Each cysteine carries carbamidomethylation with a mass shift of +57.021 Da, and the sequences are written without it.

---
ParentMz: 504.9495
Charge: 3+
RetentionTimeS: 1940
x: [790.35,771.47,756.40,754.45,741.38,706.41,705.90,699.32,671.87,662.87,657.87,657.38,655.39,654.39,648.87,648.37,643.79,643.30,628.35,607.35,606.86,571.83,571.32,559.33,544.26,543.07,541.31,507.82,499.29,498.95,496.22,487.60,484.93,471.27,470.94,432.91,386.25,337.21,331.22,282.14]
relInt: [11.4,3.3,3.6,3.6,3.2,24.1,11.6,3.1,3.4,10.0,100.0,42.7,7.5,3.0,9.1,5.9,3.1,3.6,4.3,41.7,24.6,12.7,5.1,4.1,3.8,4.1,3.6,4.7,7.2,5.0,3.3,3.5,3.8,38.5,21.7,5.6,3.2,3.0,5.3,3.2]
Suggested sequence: TPTAEEIVLIN[Deamidated]RR
P(correct): 0.98
Modified residues: deamidation on N11
Formula: C65H113N19O22
Calculated monoisotopic mass: 1511.8308 Da
Precursor mass error: -2.7 ppm
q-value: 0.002
Labelled peaks:
mz,ion
282.14,b3-H2O+
331.22,y2+
386.25,y6++
471.27,y12+++
498.95,parent-H2O+++
499.29,parent-H2O+++ isotope
559.33,y4+
571.83,y9++
607.35,y10++
648.87,y11-H2O++
655.39,y5-NH3+
657.87,y11++
706.41,y12++
754.45,y6-NH3+
771.47,y6+

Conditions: Species of origin: Mycobacterium phage Bxb1. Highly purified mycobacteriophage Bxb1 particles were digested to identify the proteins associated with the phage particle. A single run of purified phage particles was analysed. Pelleted phage particles lysed in 5% SDS/TEAB, S-trap trypsin digestion, desalting; nanoElute 2 with Aurora C18 column, 60 min gradient, timsTOF Pro 2 DDA-PASEF. Recorded for this sample: material: purified phage particles; extract: SDS lysate, S-trap tryptic digest. Protease: trypsin. The data come from timsTOF Pro 2.